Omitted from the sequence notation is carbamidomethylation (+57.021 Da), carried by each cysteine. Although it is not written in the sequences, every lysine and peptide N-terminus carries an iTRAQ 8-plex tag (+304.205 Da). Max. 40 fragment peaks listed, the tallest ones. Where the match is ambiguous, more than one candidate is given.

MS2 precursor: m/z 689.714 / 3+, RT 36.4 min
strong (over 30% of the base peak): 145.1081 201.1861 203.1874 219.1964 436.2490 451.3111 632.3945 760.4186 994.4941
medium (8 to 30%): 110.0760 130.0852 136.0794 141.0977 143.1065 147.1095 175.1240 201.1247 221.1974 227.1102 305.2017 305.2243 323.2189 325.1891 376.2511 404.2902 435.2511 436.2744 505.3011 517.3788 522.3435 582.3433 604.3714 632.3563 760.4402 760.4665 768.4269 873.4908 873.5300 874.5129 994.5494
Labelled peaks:
- b1, 436.2490
- y1, 451.3111
- a3, 604.3714
- b5, 873.5300
- b4, 760.4402
- a2, 505.3011
- internal PVQ, 325.1891
- y4, 768.4269
Shortlist:
1. MPVQLLSPEGEMK: 90%
Modified residues: only the fixed ones
Share of listed intensity explained: 29%
Measured neutral mass: 2066.120 Da

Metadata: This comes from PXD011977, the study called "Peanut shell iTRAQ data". The sample is from Arachis hypogaea. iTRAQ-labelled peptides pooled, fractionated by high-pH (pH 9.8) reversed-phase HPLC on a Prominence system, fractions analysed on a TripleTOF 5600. Experimental condition: run type: fraction series; material: shell; extract: high-pH reversed-phase peptide fraction; itraq channels: mixed treatment conditions. The digest was prepared with trypsin. Tandem mass spectra were obtained on TripleTOF 5600.